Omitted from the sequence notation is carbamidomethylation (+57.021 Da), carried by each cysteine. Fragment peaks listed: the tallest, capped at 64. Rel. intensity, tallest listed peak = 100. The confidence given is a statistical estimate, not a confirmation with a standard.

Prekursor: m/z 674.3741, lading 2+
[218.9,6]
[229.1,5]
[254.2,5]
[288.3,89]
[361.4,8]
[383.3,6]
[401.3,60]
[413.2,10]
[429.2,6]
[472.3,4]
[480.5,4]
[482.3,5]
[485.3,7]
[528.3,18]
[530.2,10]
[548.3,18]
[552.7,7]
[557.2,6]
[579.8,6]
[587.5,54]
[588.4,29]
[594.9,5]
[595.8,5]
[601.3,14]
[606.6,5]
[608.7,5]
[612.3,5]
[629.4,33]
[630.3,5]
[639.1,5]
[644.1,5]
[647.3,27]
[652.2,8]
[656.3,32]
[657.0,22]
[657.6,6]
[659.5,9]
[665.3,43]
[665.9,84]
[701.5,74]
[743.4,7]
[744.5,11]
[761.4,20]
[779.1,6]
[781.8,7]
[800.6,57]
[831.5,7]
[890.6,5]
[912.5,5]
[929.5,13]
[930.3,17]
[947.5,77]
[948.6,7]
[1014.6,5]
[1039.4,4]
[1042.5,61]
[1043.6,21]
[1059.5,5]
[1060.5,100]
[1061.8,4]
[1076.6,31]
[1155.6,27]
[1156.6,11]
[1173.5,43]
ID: DLLARPP[+15.9949]APP[+15.9949]P[+15.9949]R
Certainty: 0.10
Next best: DLLARPPAP[+15.9949]P[+15.9949]P[+15.9949]R, probability 0.10; DLLARP[+15.9949]PAPP[+15.9949]P[+15.9949]R, probability 0.10; something unlisted, probability 0.70
Precursor neutral mass: 1346.734 Da
Assignments (top candidate): 229.1 is b2; 288.3 is y2; 383.3 is y3-18; 401.3 is y3; 413.2 is b4; 587.5 is b11^2+; 665.3 is p-18^2+; 761.4 is b7-18; 929.5 is b9-18; 930.3 is b9-17; 947.5 is b9; 948.6 is b9 iso1; 1042.5 is b10-18; 1060.5 is b10; 1155.6 is b11-18; 1173.5 is b11

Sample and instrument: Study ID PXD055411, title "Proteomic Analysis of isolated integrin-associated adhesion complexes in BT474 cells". The sample comes from Homo sapiens. Sample details: strain: BT474; material: isolated integrin-associated adhesion complexes. MS instrument: LTQ FT. Fragments were measured at unit resolution, so match them within 0.5 m/z.